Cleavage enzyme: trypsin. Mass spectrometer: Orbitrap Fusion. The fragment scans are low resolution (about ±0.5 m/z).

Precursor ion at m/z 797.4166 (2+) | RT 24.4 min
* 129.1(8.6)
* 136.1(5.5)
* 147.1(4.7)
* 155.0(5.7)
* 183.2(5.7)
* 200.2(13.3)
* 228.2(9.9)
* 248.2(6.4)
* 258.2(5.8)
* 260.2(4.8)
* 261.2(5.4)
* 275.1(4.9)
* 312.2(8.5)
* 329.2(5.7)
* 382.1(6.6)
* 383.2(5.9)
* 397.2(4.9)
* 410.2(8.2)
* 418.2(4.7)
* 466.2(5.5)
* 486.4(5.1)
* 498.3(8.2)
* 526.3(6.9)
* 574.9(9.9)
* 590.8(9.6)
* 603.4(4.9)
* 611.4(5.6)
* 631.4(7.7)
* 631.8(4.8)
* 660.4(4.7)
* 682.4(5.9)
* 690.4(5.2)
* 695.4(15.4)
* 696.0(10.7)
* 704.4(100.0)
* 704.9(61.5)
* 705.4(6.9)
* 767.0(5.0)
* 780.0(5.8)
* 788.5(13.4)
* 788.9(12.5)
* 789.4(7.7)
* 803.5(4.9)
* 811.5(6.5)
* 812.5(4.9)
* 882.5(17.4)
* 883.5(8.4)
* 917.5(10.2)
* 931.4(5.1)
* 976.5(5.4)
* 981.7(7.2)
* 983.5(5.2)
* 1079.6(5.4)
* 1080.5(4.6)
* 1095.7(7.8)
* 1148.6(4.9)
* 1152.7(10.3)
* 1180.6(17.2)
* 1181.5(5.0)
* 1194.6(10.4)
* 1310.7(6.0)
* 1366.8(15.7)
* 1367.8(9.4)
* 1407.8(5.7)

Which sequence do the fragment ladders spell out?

For the precursor at m/z 797.4166 in charge state 2+, the neutral mass is 1592.819 Da.

y ions: C-terminus first, starting mass water plus a proton (19.018):
y1 147.1: +128.1 = K/Q
y2 260.2: +113.1 = L/I
y3 397.2: +137.0 = H
y4 498.3: +101.1 = T
y5 611.4: +113.1 = L/I
y6 682.4: +71.0 = A
y7 811.5: +129.1 = E
y8 882.5: +71.0 = A
y9 981.7: +99.2 = V
y10 1095.7: +114.0 = N
y11 1152.7: +57.0 = G
y13 1310.7: +158.0 = tentatively A + S, or G + T, order unknown
y14 1407.8: +97.1 = P
Remaining mass between the last y ion and MH+: 186.0 = tentatively W, or A + D, or E + G, or S + V, order unknown

These steps get as far as [186.0]P[158.0]GNVAEALTHL(K/Q), leaving the gaps open. L stands for leucine or isoleucine, which have the same mass.

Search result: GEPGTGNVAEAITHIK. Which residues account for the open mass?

- GE: calculated 186.064, observed 186.0
- GT: calculated 158.069, observed 158.0
Total: 1592.816 Da calculated, 1592.819 Da from the precursor.

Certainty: high, 99%
Explained peaks:
mz,ion
147.1,y1
260.2,y2
397.2,y3
498.3,y4
611.4,y5
682.4,y6
811.5,y7
882.5,y8
981.7,y9
1095.7,y10
1152.7,y11
1310.7,y13
1407.8,y14
704.4,y14²⁺
983.5,b11
129.1,y1-H2O
1079.6,b12-NH3
1180.6,b13-NH3
695.4,b8-NH3 or y14-H2O²⁺
788.5,precursor-H2O²⁺
883.5,y8 isotope
1080.5,b12-NH3 isotope
1181.5,b13-NH3 isotope